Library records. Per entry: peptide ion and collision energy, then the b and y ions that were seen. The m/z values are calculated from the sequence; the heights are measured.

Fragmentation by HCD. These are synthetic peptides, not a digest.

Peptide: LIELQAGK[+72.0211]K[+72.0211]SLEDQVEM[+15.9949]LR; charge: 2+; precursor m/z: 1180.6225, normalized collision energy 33
-----
[175.119, 31] (y_1)
[227.175, 85] (b_2)
[288.203, 19] (y_2)
[356.218, 100] (b_3)
[435.238, 15] (y_3)
[469.302, 22] (b_4)
[564.281, 36] (y_4)
[597.361, 13] (b_5)
[663.349, 14] (y_5)
[668.398, 16] (b_6)
[791.408, 30] (y_6)
[906.435, 33] (y_7)
[925.535, 7] (b_8)
[1035.478, 38] (y_8)
[1148.562, 27] (y_9)
[1235.594, 94] (y_10)
[1435.710, 43] (y_11)
[1635.826, 13] (y_12)
[1692.847, 53] (y_13)
[1763.884, 29] (y_14)
-----

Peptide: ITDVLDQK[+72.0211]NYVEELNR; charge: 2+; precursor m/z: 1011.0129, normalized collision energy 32
-----
[175.119, 100] (y_1)
[289.162, 43] (y_2)
[330.166, 59] (b_3)
[402.246, 13] (y_3)
[429.234, 55] (b_4)
[531.289, 27] (y_4)
[542.318, 18] (b_5)
[660.331, 29] (y_5)
[759.400, 15] (y_6)
[785.404, 3] (b_7)
[796.899, 9] (y_12²⁺)
[846.434, 5] (y_13²⁺)
[866.936, 15] (b_14²⁺)
[922.463, 4] (y_7)
[985.520, 5] (b_8)
[1036.506, 19] (y_8)
[1099.563, 10] (b_9)
[1236.622, 37] (y_9)
[1262.626, 13] (b_10)
[1361.695, 6] (b_11)
[1364.680, 19] (y_10)
[1479.707, 16] (y_11)
[1592.792, 5] (y_12)
[1691.860, 3] (y_13)
-----

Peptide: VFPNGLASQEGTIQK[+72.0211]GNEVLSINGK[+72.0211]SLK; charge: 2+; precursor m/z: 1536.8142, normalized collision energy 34
-----
[147.113, 12] (y_1)
[347.229, 41] (y_3)
[547.345, 14] (y_4)
[604.366, 59] (y_5)
[628.345, 16] (b_6)
[718.409, 86] (y_6)
[831.493, 31] (y_7)
[918.525, 100] (y_8)
[1031.609, 68] (y_9)
[1043.516, 15] (b_10)
[1130.678, 36] (y_10)
[1259.721, 18] (y_11)
[1430.785, 53] (y_13)
[1630.901, 18] (y_14)
-----

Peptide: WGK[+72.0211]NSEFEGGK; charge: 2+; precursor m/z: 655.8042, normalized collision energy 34
-----
[147.113, 63] (y_1)
[204.134, 24] (y_2)
[244.108, 15] (b_2)
[261.156, 77] (y_3)
[390.198, 40] (y_4)
[444.224, 37] (b_3)
[537.267, 53] (y_5)
[558.267, 9] (b_4)
[666.309, 24] (y_6)
[753.341, 57] (y_7)
[867.384, 99] (y_8)
[1050.453, 14] (b_8)
[1067.500, 43] (y_9)
[1124.522, 100] (y_10)
-----

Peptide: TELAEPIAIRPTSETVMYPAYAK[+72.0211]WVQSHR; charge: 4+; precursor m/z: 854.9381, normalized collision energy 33
-----
[175.119, 15] (y_1)
[231.098, 100] (b_2)
[312.178, 5] (y_2)
[344.182, 39] (b_3)
[399.210, 16] (y_3)
[406.712, 3] (y_6²⁺)
[415.219, 15] (b_4)
[416.216, 3] (y_9³⁺)
[506.770, 4] (y_7²⁺)
[527.268, 20] (y_4)
[542.288, 6] (y_8²⁺)
[544.261, 5] (b_5)
[603.303, 8] (y_14³⁺)
[623.820, 8] (y_9²⁺)
[626.337, 21] (y_5)
[690.380, 3] (b_13²⁺)
[707.865, 49] (y_11²⁺)
[789.397, 18] (y_12²⁺)
[812.416, 40] (y_6)
[825.435, 13] (b_8)
[888.451, 3] (y_22³⁺)
[904.451, 4] (y_14²⁺)
[920.480, 2] (b_17²⁺)
[958.497, 7] (y_24³⁺)
[1001.511, 5] (y_25³⁺)
[1012.532, 30] (y_7)
[1083.569, 32] (y_8)
[1246.633, 24] (y_9)
[1317.670, 14] (y_10)
[1379.753, 2] (b_13)
[1414.723, 98] (y_11)
[1437.242, 4] (y_24²⁺)
[1577.786, 13] (y_12)
[1708.826, 7] (y_13)
-----

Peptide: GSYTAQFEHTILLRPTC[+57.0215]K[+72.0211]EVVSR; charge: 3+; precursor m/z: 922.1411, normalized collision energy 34
-----
[145.061, 10] (b_2)
[175.119, 100] (y_1)
[262.151, 12] (y_2)
[308.124, 23] (b_3)
[361.219, 9] (y_3)
[409.172, 66] (b_4)
[460.288, 34] (y_4)
[480.209, 26] (b_5)
[608.267, 14] (b_6)
[1021.437, 15] (b_9)
-----

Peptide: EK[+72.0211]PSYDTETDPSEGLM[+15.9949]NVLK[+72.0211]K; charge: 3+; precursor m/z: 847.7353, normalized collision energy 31
-----
[147.113, 62] (y_1)
[330.166, 75] (b_2)
[339.161, 9] (b_5²⁺)
[347.229, 43] (y_2)
[410.733, 7] (y_6²⁺)
[460.313, 30] (y_3)
[467.276, 8] (y_7²⁺)
[495.786, 3] (y_8²⁺)
[559.381, 7] (y_4)
[560.308, 16] (y_9²⁺)
[603.824, 2] (y_10²⁺)
[619.757, 2] (b_10²⁺)
[652.350, 100] (y_11²⁺)
[668.283, 3] (b_11²⁺)
[673.424, 20] (y_5)
[776.320, 9] (b_13²⁺)
[804.831, 7] (b_14²⁺)
[820.460, 16] (y_6)
[893.389, 11] (b_7)
[933.544, 17] (y_7)
[990.565, 36] (y_8)
[1022.431, 2] (b_8)
[1106.520, 7] (y_19²⁺)
[1119.608, 7] (y_9)
[1206.640, 22] (y_10)
[1238.506, 5] (b_10)
[1303.693, 25] (y_11)
[1418.720, 2] (y_12)
[1422.591, 6] (b_12)
[1519.767, 1] (y_13)
[1608.655, 1] (b_14)
-----